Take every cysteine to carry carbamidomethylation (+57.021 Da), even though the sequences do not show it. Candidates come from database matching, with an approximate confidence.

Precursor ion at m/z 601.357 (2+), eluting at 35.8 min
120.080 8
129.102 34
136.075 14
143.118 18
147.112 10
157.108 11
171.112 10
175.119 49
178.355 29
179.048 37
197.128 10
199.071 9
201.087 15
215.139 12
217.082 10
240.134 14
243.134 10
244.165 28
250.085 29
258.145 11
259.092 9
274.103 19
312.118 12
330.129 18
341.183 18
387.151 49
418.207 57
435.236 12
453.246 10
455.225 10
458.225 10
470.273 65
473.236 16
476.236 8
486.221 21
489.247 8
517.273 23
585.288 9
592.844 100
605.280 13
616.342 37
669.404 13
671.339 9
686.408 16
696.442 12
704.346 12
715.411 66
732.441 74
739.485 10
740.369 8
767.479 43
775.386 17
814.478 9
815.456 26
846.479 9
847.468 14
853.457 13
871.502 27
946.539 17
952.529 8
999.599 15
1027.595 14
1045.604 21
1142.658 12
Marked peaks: -
Hits: not identified
Observed mass: 1200.699 Da

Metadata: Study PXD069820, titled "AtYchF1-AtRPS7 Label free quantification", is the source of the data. Sample origin: Arabidopsis thaliana. Conditions of this sample: material: whole seedlings; time: 11 days old. Digest: trypsin. How were the spectra acquired? On Orbitrap Fusion Lumos, using HCD.